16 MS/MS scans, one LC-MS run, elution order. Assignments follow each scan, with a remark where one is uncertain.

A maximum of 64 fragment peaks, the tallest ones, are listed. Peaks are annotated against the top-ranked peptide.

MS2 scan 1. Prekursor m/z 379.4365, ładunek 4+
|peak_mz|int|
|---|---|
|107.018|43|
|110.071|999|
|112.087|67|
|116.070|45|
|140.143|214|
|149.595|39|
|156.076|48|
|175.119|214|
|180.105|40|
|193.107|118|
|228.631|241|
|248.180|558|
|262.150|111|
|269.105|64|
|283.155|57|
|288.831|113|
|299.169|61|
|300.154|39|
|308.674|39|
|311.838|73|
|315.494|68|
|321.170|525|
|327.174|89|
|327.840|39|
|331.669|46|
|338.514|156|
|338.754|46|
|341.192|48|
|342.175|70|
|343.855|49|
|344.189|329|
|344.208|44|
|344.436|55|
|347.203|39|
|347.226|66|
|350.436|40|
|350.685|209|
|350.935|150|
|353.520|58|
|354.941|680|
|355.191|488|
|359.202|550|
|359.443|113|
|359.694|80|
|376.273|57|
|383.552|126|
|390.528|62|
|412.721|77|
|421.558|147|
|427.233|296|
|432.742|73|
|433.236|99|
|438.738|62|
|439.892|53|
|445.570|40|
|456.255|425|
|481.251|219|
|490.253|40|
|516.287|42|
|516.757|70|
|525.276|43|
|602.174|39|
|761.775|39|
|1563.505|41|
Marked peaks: 110.071: imm H, 112.087: imm R-NH3, 175.119: y1, 180.105: y3++, 228.631: y4++, 262.150: y2, 331.669: y6-H3PO4++, 341.192: y3-H2O, 342.175: y3-NH3, 354.941: parent-H3PO4++++, 355.191: parent-H3PO4++++ iso1, 359.202: y3, 456.255: y4, 481.251: b6-H3PO4++, 525.276: y5-H3PO4
Possible peptides:
- [TMT6plex]-HMTRHS[Phospho]PPSR (confidence 0.95)

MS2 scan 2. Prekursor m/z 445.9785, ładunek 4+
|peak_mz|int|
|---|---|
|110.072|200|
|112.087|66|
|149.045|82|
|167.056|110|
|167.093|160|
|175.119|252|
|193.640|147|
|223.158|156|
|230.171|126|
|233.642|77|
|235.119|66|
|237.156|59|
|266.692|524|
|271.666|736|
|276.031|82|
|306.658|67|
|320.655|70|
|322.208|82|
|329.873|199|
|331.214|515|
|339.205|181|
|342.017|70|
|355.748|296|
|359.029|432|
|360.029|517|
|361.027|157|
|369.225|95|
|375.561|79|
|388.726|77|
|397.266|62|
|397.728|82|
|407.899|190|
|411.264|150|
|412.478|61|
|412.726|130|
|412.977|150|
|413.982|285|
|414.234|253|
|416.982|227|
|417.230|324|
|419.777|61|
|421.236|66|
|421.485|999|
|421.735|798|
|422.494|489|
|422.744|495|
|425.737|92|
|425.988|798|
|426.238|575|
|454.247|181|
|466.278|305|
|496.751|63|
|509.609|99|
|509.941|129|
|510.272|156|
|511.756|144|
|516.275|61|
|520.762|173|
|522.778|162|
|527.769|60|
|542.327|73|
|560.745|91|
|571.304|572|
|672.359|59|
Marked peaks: 110.072: imm H, 112.087: imm R-NH3, 175.119: y1, 193.640: b1++, 230.171: cleaved tag, 237.156: b2++, 266.692: y2++, 271.666: b3-H3PO4++, 320.655: b3++, 322.208: y3-H2O++, 331.214: y3++, 388.726: y4++, 421.485: parent-H3PO4++++, 421.735: parent-H3PO4++++ iso1, 454.247: y5++, 511.756: b7-H3PO4++, 522.778: y6++, 542.327: b3-H3PO4, 560.745: b7++, 571.304: y7++
Possible peptides:
- [TMT6plex]-RSS[Phospho]PHMDEK[TMT6plex]R (confidence 0.95)
- [TMT6plex]-RS[Phospho]SPHMDEK[TMT6plex]R (confidence 0.05)
The fragments leave the site open.

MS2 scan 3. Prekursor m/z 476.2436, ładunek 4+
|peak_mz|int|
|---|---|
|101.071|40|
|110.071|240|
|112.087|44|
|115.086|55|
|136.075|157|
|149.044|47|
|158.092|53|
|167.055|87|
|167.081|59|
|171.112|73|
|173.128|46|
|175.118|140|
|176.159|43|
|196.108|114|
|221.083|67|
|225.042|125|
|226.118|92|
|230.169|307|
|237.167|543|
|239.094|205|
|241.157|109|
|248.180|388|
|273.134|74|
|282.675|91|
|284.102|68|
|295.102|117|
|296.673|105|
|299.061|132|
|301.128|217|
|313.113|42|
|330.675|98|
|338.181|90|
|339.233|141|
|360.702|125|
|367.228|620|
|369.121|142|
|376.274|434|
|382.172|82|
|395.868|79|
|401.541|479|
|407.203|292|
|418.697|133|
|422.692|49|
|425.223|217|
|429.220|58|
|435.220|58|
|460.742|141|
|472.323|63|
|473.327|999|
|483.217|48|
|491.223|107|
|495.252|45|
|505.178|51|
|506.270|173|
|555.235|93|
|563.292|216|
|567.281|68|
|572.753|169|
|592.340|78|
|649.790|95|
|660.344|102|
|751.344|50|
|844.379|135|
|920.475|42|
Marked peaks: 101.071: imm Q, 110.071: imm H, 226.118: int(PQ), 230.169: cleaved tag, 237.167: y2++, 296.673: b3++, 339.233: a1, 360.702: b4++, 367.228: b1, 376.274: y1, 425.223: b5++, 460.742: b6++, 473.327: y2, 483.217: int(PQQE), 495.252: b7-H3PO4++, 567.281: b9-H3PO4++, 572.753: b8++, 592.340: b3, 920.475: b6
Possible peptides:
- [TMT6plex]-HPQQEAS[Phospho]GSPTPK[TMT6plex] (confidence 0.80)
- [TMT6plex]-HPQQEASGS[Phospho]PTPK[TMT6plex] (confidence 0.15)
The fragments leave the site open.

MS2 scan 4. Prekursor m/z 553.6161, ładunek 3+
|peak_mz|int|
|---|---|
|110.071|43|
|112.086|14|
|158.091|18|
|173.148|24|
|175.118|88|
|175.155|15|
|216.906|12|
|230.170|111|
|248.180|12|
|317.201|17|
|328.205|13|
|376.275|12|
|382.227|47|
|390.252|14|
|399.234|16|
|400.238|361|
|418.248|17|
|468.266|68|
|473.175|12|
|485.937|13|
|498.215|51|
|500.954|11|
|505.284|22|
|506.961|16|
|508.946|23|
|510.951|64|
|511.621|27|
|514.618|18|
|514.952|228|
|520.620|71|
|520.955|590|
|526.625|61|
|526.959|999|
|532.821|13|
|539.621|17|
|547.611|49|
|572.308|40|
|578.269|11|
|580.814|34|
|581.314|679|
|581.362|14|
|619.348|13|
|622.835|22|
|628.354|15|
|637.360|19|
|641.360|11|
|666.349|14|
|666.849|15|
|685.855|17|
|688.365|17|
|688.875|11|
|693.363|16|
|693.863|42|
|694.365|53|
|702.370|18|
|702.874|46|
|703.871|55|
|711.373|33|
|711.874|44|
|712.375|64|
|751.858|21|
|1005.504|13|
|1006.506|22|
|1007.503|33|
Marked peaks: 112.086: imm R-NH3, 158.091: y1-NH3, 175.118: y1, 230.170: cleaved tag, 317.201: b1, 400.238: b2-H3PO4, 468.266: y6++, 498.215: b2, 520.955: parent-H3PO4+++, 547.611: parent-H2O+++, 572.308: y8-H2O++, 578.269: y5, 581.314: y8++, 622.835: y9-H3PO4++, 628.354: b8-H3PO4++
Possible peptides:
- [TMT6plex]-ST[Phospho]PEK[TMT6plex]QSGMR (confidence 0.99)

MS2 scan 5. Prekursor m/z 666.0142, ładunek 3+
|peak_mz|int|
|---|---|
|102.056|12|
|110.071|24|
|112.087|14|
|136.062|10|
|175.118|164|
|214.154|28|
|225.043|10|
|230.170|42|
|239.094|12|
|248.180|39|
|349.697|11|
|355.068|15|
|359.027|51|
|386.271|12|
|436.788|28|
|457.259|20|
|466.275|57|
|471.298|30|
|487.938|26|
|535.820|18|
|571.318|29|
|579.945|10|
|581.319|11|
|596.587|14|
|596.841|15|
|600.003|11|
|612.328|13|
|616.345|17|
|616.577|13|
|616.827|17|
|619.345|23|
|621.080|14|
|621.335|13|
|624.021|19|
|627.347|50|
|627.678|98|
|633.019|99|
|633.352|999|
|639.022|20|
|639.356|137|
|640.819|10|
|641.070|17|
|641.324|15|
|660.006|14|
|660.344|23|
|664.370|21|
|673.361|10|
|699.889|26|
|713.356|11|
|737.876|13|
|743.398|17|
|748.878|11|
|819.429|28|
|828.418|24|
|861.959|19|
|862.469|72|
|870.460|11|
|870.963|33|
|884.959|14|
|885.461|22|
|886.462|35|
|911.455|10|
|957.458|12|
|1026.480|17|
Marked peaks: 102.056: imm E, 112.087: imm R-NH3, 175.118: y1, 230.170: cleaved tag, 386.271: b1, 436.788: b3++, 471.298: b4-H3PO4++, 535.820: b5-H3PO4++, 571.318: y5, 633.352: parent-H3PO4+++, 660.006: parent-H2O+++, 660.344: parent-H2O+++ iso1, 664.370: b8-H3PO4++, 699.889: b9-H3PO4++, 713.356: b8++, 748.878: b9++, 828.418: y8, 862.469: b12-H3PO4++, 911.455: b12++, 957.458: y9, 1026.480: y10-H3PO4
Possible peptides:
- [TMT6plex]-RK[TMT6plex]ES[Phospho]EGAEAPLDR (confidence 0.99)

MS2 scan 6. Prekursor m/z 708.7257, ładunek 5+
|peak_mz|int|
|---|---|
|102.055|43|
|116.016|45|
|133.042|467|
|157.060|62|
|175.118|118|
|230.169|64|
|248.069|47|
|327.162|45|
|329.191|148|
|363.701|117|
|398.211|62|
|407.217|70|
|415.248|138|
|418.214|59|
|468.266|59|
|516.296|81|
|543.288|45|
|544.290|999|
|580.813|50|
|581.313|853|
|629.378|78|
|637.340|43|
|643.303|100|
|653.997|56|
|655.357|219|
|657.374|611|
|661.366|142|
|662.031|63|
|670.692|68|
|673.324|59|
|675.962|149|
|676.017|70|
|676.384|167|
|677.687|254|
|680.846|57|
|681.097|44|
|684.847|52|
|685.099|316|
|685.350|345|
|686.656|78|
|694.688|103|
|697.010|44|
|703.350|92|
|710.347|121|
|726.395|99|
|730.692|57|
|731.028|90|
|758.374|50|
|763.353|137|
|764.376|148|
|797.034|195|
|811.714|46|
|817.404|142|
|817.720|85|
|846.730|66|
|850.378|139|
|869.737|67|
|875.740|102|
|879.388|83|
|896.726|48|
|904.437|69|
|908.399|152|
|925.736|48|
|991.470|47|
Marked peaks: 102.055: imm E, 133.042: imm C(cam), 175.118: y1, 230.169: cleaved tag, 248.069: int(C[Carbamidomethyl]S), 415.248: b3, 468.266: y6++, 516.296: a4, 544.290: b4, 581.313: y8++, 629.378: a5, 657.374: b5, 686.656: y15+++, 763.353: y17+++, 797.034: y18+++, 817.404: b6, 850.378: y19+++, 879.388: y20+++, 904.437: b7, 908.399: y21+++, 991.470: b8
Possible peptides:
- [TMT6plex]-GGAELC[Carbamidomethyl]SSC[Carbamidomethyl]TTESQEQRST[Phospho]PEK[TMT6plex]QSGMR (confidence 0.35)
- [TMT6plex]-GGAELC[Carbamidomethyl]SSC[Carbamidomethyl]TTES[Phospho]QEQRSTPEK[TMT6plex]QSGMR (confidence 0.15)
- [TMT6plex]-GGAELC[Carbamidomethyl]SSC[Carbamidomethyl]TTESQEQRS[Phospho]TPEK[TMT6plex]QSGMR (confidence 0.15)
- [TMT6plex]-GGAELC[Carbamidomethyl]SSC[Carbamidomethyl]T[Phospho]TESQEQRSTPEK[TMT6plex]QSGMR (confidence 0.10)
The fragments leave the site open.

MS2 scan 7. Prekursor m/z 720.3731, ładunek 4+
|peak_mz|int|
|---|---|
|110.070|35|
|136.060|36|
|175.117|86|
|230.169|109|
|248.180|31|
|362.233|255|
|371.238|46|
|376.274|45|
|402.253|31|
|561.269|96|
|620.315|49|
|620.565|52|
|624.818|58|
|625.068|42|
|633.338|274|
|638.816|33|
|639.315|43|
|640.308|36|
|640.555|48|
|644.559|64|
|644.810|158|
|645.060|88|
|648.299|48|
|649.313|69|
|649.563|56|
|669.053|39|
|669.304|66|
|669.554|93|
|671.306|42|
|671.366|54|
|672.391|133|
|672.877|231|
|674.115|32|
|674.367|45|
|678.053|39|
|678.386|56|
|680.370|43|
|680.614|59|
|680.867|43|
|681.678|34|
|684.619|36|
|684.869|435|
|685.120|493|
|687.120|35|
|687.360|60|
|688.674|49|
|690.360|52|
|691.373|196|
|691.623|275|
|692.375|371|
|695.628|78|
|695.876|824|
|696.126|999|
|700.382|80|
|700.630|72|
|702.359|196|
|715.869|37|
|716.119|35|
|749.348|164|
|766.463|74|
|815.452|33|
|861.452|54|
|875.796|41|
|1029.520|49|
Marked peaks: 175.117: y1, 230.169: cleaved tag, 362.233: y6++, 371.238: y3, 561.269: b3, 648.299: b4, 695.876: parent-H3PO4++++, 696.126: parent-H3PO4++++ iso1, 715.869: parent-H2O++++, 716.119: parent-NH3++++, 749.348: b5, 766.463: y12-H3PO4++, 815.452: y12++, 1029.520: b16-H3PO4++
Possible peptides:
- [TMT6plex]-SEDSTPSTNTPK[TMT6plex]PSTS[Phospho]PVRPVR (confidence 0.60)
- [TMT6plex]-SEDSTPSTNTPK[TMT6plex]PS[Phospho]TSPVRPVR (confidence 0.15)
- [TMT6plex]-SEDSTPSTNTPK[TMT6plex]PST[Phospho]SPVRPVR (confidence 0.10)
The fragments leave the site open.

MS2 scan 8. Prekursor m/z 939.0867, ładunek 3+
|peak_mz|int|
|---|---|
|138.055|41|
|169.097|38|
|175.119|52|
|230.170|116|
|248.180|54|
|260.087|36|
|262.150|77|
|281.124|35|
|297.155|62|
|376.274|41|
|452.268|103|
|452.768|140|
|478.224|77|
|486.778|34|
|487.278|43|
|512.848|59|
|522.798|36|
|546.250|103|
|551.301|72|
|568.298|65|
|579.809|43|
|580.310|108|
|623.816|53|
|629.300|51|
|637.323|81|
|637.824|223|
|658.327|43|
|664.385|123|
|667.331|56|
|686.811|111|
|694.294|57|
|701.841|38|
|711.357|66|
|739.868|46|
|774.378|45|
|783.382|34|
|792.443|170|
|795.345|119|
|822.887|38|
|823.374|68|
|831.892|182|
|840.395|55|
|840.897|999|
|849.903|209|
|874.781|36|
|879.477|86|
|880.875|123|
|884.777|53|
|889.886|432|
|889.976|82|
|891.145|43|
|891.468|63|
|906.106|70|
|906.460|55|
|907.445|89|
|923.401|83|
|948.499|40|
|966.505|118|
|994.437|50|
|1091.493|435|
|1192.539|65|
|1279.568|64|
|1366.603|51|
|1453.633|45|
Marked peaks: 175.119: y1, 230.170: cleaved tag, 262.150: y2, 297.155: int(PAQ), 452.268: a2, 478.224: y4, 546.250: y10++, 551.301: b3, 664.385: b4, 694.294: y6, 792.443: b5, 795.345: y7, 879.477: b6, 923.401: y8, 948.499: b7-H2O, 966.505: b7, 994.437: y9, 1091.493: y10, 1192.539: y11, 1279.568: y12, 1366.603: y13, 1453.633: y14
Possible peptides:
- [TMT6plex]-YSALQSSTS[Phospho]QSSSTPAQTSESESR (confidence 0.65)
- [TMT6plex]-YSALQSST[Phospho]SQSSSTPAQTSESESR (confidence 0.25)
The fragments leave the site open.

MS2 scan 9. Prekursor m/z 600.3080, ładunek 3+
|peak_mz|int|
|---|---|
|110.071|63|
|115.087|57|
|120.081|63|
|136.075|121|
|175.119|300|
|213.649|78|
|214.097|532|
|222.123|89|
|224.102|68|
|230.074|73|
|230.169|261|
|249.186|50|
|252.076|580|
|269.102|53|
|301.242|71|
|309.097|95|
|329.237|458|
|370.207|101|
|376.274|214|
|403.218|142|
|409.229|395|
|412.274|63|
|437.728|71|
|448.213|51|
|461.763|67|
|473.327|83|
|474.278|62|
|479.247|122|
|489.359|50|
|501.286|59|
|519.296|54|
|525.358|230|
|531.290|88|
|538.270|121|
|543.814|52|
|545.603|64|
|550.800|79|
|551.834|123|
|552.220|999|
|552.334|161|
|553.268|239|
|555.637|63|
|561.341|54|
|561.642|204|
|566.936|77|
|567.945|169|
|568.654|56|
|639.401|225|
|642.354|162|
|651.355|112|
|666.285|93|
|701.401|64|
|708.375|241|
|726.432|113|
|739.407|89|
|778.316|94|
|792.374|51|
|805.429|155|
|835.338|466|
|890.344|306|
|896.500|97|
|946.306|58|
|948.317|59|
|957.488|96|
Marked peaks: 110.071: imm H, 175.119: y1, 230.169: cleaved tag, 301.242: a1, 329.237: b1, 403.218: y7++, 409.229: y3, 437.728: y8-H3PO4++, 525.358: b3, 538.270: y4, 639.401: b4, 651.355: y5, 708.375: y6, 726.432: b5, 805.429: y7, 896.500: b7-H3PO4
Possible peptides:
- [TMT6plex]-VPVNSTS[Phospho]PGLEPHR (confidence 0.95)

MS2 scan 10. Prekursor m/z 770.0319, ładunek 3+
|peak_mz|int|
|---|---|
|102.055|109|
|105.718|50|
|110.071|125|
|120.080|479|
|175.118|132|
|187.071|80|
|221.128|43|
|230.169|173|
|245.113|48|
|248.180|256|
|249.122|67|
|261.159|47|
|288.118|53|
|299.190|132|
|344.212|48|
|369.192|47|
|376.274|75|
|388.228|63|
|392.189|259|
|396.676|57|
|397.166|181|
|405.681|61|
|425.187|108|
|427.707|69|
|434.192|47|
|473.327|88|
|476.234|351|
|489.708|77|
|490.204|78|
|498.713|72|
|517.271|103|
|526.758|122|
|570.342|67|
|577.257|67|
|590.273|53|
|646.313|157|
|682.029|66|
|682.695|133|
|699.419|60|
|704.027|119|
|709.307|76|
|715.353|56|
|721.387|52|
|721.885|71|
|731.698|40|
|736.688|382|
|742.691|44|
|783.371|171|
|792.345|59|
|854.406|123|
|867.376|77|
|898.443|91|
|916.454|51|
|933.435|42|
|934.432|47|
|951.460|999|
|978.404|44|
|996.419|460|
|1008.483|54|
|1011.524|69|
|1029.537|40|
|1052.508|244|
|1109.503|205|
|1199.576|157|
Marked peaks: 102.055: imm E, 110.071: imm H, 120.080: imm F, 175.118: y1, 187.071: int(GE), 221.128: int(FT-CO), 230.169: cleaved tag, 249.122: int(FT), 261.159: int(LF), 288.118: int(TGE), 388.228: y3, 392.189: y6++, 397.166: b1, 427.707: y7++, 476.234: y8++, 517.271: y4, 526.758: y9++, 577.257: b3-H2O, 646.313: y5, 709.307: b4, 783.371: y6, 792.345: b5-H2O, 854.406: y7, 867.376: b6, 898.443: b7-H3PO4, 934.432: y8-NH3, 951.460: y8, 978.404: b7-H2O, 996.419: b7, 1011.524: b8-H3PO4, 1052.508: y9, 1109.503: b8, 1199.576: y10
Possible peptides:
- [TMT6plex]-S[Phospho]PTNTGELFTPAHEENVR (confidence 0.99)

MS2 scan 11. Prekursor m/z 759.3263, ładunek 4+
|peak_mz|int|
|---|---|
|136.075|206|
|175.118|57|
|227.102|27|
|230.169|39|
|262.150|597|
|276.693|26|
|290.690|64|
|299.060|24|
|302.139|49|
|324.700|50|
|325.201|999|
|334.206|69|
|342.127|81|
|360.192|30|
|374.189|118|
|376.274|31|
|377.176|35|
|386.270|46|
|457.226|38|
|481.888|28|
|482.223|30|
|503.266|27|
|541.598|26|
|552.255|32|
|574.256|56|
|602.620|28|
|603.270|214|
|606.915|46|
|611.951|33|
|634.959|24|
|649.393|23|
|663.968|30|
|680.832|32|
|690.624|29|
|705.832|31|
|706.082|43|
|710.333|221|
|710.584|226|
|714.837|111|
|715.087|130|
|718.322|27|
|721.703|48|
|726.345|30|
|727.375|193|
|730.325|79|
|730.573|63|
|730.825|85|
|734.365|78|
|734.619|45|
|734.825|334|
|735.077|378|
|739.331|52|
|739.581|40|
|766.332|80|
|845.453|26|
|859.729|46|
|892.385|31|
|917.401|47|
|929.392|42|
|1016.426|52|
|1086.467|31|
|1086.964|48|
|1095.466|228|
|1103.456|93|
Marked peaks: 136.075: imm Y, 175.118: y1, 227.102: int(PE), 230.169: cleaved tag, 262.150: y2, 290.690: b3++, 302.139: y5++, 325.201: b4-H3PO4++, 342.127: int(PED), 374.189: b4++, 377.176: y3, 386.270: b1, 457.226: b6-H2O++, 503.266: b8-H3PO4++, 552.255: b8++, 603.270: y5, 606.915: b13+++, 649.393: b4-H3PO4, 734.825: parent-H3PO4++++, 735.077: parent-H3PO4++++ iso1, 766.332: y6, 917.401: y15-H3PO4++, 929.392: y7, 1016.426: y8, 1086.467: b8-NH3, 1095.466: y19-H3PO4++, 1103.456: y9
Possible peptides:
- [TMT6plex]-RPPS[Phospho]PSGDS[Phospho]RDYNISSYYPEDSR (confidence 0.90)
- [TMT6plex]-RPPS[Phospho]PSGDSRDYNIS[Phospho]SYYPEDSR (confidence 0.05)
The fragments leave the site open.

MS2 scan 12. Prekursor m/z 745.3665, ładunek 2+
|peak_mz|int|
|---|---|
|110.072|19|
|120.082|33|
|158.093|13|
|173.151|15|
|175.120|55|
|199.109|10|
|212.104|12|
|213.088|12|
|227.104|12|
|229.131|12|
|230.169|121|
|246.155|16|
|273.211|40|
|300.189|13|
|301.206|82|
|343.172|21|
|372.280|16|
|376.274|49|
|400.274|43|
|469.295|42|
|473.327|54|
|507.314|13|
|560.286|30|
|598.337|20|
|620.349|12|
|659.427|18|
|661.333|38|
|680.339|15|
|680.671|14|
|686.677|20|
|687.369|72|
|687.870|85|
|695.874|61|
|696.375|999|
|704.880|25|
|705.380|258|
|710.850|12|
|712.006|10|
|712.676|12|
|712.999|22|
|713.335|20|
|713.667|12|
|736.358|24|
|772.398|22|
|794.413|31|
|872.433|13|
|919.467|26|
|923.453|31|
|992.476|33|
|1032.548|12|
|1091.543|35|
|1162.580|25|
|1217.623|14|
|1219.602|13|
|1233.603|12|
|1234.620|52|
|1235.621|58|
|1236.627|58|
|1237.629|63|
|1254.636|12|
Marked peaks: 120.082: imm F, 158.093: y1-NH3, 175.120: y1, 229.131: y2-NH3, 230.169: cleaved tag, 246.155: y2, 273.211: a1, 301.206: b1, 343.172: y3-NH3, 372.280: a2, 400.274: b2, 469.295: b3-H3PO4, 598.337: b4-H3PO4, 620.349: y5, 696.375: parent-H3PO4++, 736.358: parent-H2O++, 772.398: b6-H3PO4, 794.413: y7, 919.467: b7-H3PO4, 923.453: y8, 992.476: y9-H3PO4, 1032.548: b8-H3PO4, 1091.543: y10-H3PO4, 1217.623: b10-H3PO4
Possible peptides:
- [TMT6plex]-AVS[Phospho]ESSFLNAR (confidence 0.99)

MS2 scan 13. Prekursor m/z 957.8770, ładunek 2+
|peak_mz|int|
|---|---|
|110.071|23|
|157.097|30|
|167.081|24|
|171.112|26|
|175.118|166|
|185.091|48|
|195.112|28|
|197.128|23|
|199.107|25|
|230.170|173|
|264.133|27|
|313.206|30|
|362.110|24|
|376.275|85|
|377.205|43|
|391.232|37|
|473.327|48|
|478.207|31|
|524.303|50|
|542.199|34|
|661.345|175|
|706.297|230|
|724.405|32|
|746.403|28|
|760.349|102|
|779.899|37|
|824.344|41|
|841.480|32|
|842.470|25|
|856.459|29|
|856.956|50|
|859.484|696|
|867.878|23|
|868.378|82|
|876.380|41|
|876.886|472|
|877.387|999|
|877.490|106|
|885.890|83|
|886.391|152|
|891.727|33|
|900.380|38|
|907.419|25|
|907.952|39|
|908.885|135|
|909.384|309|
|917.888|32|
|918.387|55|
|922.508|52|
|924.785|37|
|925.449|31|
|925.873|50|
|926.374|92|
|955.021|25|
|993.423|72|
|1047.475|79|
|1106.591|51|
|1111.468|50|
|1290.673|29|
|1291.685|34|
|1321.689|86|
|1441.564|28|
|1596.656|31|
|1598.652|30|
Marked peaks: 175.118: y1, 230.170: cleaved tag, 377.205: b1, 478.207: y4, 706.297: y6, 760.349: b6-CH4SO, 824.344: b6, 907.419: b7-CH4SO, 908.885: parent-H3PO4++, 925.873: parent-CH4SO++, 926.374: parent-CH4SO++ iso1, 993.423: y9-H3PO4, 1111.468: b9-H3PO4
Possible peptides:
- [TMT6plex]-M[Oxidation]SGGMDFAS[Phospho]PMGMDR (confidence 0.90)

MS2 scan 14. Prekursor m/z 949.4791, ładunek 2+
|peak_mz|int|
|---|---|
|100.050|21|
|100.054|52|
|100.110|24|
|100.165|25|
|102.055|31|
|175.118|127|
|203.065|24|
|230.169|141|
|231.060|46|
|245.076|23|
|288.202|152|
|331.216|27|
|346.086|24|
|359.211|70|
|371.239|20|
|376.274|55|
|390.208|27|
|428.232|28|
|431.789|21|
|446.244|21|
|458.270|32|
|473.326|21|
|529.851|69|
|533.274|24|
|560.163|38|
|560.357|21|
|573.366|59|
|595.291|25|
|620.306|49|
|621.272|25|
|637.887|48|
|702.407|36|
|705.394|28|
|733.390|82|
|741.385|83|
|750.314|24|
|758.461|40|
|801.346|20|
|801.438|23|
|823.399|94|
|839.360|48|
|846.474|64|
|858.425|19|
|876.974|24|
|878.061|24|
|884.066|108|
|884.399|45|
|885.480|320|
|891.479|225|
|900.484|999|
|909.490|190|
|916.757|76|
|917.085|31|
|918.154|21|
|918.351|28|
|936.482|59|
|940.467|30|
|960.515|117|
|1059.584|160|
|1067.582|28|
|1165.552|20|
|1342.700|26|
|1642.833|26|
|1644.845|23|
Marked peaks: 102.055: imm E, 175.118: y1, 230.169: cleaved tag, 288.202: y2, 331.216: a1, 359.211: b1, 371.239: y3-H3PO4, 428.232: b2-H2O, 446.244: b2, 458.270: y4-H3PO4, 533.274: b3, 620.306: b4, 705.394: a5, 733.390: b5, 741.385: y7-H3PO4, 839.360: y7, 846.474: b6, 900.484: parent-H3PO4++, 940.467: parent-H2O++, 960.515: b7, 1059.584: b8, 1067.582: y10-H3PO4, 1165.552: y10, 1342.700: b11
Possible peptides:
- [TMT6plex]-ESSSILNVPGEST[Phospho]LR (confidence 0.80)
- [TMT6plex]-ESSSILNVPGES[Phospho]TLR (confidence 0.20)
The fragments leave the site open.

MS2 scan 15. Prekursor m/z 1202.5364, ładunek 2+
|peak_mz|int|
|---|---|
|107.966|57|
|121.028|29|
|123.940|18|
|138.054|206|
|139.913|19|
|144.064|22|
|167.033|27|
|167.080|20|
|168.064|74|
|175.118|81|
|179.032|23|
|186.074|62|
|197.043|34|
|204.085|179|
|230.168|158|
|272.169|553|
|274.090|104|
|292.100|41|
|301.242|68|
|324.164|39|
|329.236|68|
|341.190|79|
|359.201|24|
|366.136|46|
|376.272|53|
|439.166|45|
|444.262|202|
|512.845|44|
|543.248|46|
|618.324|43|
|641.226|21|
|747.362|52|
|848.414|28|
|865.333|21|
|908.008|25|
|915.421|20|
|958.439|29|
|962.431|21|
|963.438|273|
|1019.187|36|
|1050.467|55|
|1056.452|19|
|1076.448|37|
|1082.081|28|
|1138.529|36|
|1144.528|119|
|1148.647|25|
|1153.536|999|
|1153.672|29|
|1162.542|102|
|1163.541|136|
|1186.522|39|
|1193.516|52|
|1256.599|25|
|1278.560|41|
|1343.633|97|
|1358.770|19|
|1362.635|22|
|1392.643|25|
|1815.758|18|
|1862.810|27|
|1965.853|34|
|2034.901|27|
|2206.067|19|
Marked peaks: 175.118: y1, 230.168: cleaved tag, 272.169: y2, 301.242: a1, 329.236: b1, 341.190: y3-H3PO4, 439.166: y3, 444.262: b2, 543.248: y5-H3PO4, 618.324: b4, 641.226: y5, 747.362: b5, 848.414: b6, 865.333: y7-NH3, 915.421: y8-H3PO4, 963.438: b7, 1050.467: b8, 1153.536: parent-H3PO4++, 1193.516: parent-H2O++, 1256.599: y11-H3PO4, 1278.560: b10, 1343.633: y12-H3PO4, 1862.810: y17-H3PO4, 2034.901: b17-H3PO4
Possible peptides:
- [TMT6plex]-VDSSETDSPMLMQISDS[Phospho]PR (confidence 0.99)

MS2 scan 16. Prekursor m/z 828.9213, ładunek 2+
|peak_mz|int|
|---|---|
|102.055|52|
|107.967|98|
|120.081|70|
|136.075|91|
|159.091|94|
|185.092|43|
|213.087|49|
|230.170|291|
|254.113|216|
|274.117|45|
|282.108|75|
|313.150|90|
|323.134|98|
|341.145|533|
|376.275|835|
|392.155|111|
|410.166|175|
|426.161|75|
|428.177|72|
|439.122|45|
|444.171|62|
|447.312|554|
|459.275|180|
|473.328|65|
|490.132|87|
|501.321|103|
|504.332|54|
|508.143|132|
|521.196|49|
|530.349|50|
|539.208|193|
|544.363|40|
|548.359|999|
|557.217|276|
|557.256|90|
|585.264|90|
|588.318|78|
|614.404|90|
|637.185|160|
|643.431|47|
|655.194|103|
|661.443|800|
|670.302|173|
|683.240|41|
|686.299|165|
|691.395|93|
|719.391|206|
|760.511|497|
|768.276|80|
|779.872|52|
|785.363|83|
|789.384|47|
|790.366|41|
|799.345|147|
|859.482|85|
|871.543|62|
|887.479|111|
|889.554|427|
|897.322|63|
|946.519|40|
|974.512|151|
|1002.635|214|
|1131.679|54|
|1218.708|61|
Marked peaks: 102.055: imm E, 185.092: b2, 230.170: cleaved tag, 254.113: b3-H3PO4, 341.145: b4-H3PO4, 376.275: y1, 428.177: b5-H3PO4, 439.122: b4, 447.312: y2, 508.143: b5-H2O, 530.349: y3-H2O, 548.359: y3, 557.217: b6-H3PO4, 637.185: b6-H2O, 643.431: y4-H2O, 655.194: b6, 661.443: y4, 670.302: b7-H3PO4, 760.511: y5, 768.276: b7, 799.345: b8-H3PO4, 871.543: y6-H2O, 889.554: y6, 897.322: b8, 1002.635: y7, 1131.679: y8, 1218.708: y9
Possible peptides:
- [Acetyl]-AAS[Phospho]SSELEVITAK[TMT6plex] (confidence 0.90)
- [Acetyl]-AASS[Phospho]SELEVITAK[TMT6plex] (confidence 0.10)
The fragments leave the site open.

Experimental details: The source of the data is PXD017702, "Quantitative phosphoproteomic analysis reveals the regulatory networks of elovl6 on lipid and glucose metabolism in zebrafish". The sample comes from Danio rerio. Recorded for this sample: material: liver; extract: IMAC phosphopeptide enrichment; tmt mix: wild type and elovl6 knockout livers. Digestion: trypsin. Instrument: Q Exactive Plus; fragmentation: HCD.